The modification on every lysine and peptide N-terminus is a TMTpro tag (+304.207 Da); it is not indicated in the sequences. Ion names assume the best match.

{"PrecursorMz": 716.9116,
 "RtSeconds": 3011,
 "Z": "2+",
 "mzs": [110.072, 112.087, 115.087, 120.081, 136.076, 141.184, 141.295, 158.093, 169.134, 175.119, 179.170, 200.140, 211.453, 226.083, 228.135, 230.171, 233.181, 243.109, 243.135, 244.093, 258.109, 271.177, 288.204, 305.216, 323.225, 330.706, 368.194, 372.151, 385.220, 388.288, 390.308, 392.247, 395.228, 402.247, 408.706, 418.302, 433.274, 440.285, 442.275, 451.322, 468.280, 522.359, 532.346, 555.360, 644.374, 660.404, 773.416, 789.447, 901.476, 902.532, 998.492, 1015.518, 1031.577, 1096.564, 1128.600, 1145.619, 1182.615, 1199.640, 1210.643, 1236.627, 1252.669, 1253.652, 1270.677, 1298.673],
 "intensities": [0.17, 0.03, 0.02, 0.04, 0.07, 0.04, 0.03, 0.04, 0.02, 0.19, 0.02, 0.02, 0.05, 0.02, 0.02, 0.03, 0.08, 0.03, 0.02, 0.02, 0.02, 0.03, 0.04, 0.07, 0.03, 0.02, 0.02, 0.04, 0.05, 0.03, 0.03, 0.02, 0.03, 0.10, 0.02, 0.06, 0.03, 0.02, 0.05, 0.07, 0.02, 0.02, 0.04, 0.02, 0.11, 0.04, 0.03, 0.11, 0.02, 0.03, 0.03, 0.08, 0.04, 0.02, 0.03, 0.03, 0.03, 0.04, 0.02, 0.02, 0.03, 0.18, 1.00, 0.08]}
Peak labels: 175.12 y1 +R, 288.20 y2 +L, 402.25 y3 +N, 644.37 y5 +LE, 773.42 y6 +E, 901.48 y7 +Q, 1015.52 y8 +N, 418.30 b1 +L, 532.35 b2 +N, 660.40 b3 +Q, 789.45 b4 +E, 902.53 b5 +L, 1031.58 b6 +E, 1145.62 b7 +N, 158.09 y1-NH3, 271.18 y2-NH3, 385.22 y3-NH3, 998.49 y8-NH3, 1128.60 b7-NH3, 390.31 a1, 372.15 int(NQE), 112.09 R-NH3 immonium, 305.22 tag ion
Candidate peptides:
1. LNQELENLR (firm)
Elemental formula: C55[13C]7H106N16[15N]2O20
Monoisotopic mass: 1431.8006 Da
Mass error: +5.6 ppm
Intensity explained: 33%
Bonds covered: 8 of 8
Order not shown by the fragments: none

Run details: This sample is of Mus musculus origin. The sample: material: whole brain. The protein sample was treated with trypsin for digestion. Instrument and fragmentation method: Q Exactive HF-X, HCD.